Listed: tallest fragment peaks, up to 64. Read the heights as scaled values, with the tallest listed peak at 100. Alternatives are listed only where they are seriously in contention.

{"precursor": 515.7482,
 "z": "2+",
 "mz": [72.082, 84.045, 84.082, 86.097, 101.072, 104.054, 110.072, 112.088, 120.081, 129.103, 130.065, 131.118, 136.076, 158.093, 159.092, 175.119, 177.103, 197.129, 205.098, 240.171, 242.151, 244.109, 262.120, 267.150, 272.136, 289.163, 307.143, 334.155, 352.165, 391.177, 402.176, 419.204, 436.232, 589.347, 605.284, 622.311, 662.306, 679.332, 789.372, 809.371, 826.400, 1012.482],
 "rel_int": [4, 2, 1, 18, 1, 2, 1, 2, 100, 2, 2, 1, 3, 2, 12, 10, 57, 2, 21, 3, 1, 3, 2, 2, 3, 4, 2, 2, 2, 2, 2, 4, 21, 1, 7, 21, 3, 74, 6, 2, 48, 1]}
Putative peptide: GFFGWFNR
Match confidence: confident
Chemical formula: C52H63N13O10
Calculated monoisotopic mass: 1029.4821 Da
Mass error: -0.2 ppm
Intensity explained: 87%
Bonds covered: 6 of 7
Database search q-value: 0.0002
Order taken from the database: G1-F2
Explained peaks: y(1) = 175.119, y(2) = 289.163, y(3) = 436.232, y(4) = 622.311, y(5) = 679.332, y(6) = 826.400, b(2) = 205.098, b(3) = 352.165, y(1)-17 = 158.093, y(2)-17 = 272.136, y(3)-17 = 419.204, y(4)-17 = 605.284, y(5)-17 = 662.306, y(6)-17 = 809.371, b(3)-18 = 334.155, b(4)-18 = 391.177, a(2) = 177.103, internal GW = 244.109, internal FN = 262.120, imm. R-17 = 112.088, imm. F = 120.081, imm. W = 159.092

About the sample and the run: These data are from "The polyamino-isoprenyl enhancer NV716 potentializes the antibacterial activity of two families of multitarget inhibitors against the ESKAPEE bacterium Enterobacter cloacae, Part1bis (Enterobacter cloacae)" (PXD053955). Sampled organism(s): Enterobacter cloacae. Experimental condition: strain: ATCC 23355; material: cell lysate; extract: streptavidin enrichment of click-labelled proteins. Proteins were cut into peptides with trypsin. Acquired on Q Exactive Plus. Note that fragments of known charge are reported as if singly charged.